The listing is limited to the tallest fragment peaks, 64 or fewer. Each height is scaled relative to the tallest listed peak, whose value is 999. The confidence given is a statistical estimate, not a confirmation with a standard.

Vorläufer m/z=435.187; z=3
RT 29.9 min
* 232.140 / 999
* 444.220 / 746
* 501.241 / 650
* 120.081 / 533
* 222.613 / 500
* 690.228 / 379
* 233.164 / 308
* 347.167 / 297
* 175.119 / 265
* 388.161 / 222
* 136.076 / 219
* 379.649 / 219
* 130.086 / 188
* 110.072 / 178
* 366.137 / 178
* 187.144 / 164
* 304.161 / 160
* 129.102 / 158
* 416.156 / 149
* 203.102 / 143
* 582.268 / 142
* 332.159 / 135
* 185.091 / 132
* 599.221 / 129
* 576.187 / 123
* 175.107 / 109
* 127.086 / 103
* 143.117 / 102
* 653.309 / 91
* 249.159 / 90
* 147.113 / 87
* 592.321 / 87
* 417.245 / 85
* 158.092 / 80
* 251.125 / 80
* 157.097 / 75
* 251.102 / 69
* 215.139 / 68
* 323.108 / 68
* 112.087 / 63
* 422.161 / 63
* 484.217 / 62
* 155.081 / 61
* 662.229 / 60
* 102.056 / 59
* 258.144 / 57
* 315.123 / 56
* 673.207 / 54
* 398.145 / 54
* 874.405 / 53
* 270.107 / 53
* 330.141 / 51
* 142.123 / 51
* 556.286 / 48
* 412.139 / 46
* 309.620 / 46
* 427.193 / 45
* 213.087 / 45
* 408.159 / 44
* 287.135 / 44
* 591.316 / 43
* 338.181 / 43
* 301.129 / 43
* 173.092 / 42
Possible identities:
#1 DYHC(+57.02)NLGPDGR, 99%
Theoretical neutral mass: 1302.5411 Da
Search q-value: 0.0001
Observed mass: 1302.539 Da
Order not shown by the fragments: D1-H3
Fragment annotation:
110.072 → immonium H
112.087 → immonium R-NH3
127.086 → int. GP-CO
136.076 → immonium Y
155.081 → int. GP
158.092 → y1-NH3
175.119 → y1
185.091 → int. PD-CO
213.087 → int. PD
222.613 → y4(2+)
232.140 → y2
251.102 → a2
251.125 → y5(2+)
270.107 → int. GPD
301.129 → int. YH
330.141 → y3-NH3
347.167 → y3
388.161 → a3
398.145 → b3-H2O
412.139 → int. HC(+57.02)N
416.156 → b3
422.161 → b7-NH3(2+)
427.193 → y4-NH3
444.220 → y4
484.217 → y5-NH3
501.241 → y5
576.187 → b4
662.229 → a5
673.207 → b5-NH3
690.228 → b5

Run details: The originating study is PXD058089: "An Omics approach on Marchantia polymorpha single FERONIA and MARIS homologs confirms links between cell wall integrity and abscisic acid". Species of origin: Marchantia polymorpha. The protease used was trypsin. These are HCD spectra acquired on Q Exactive Plus.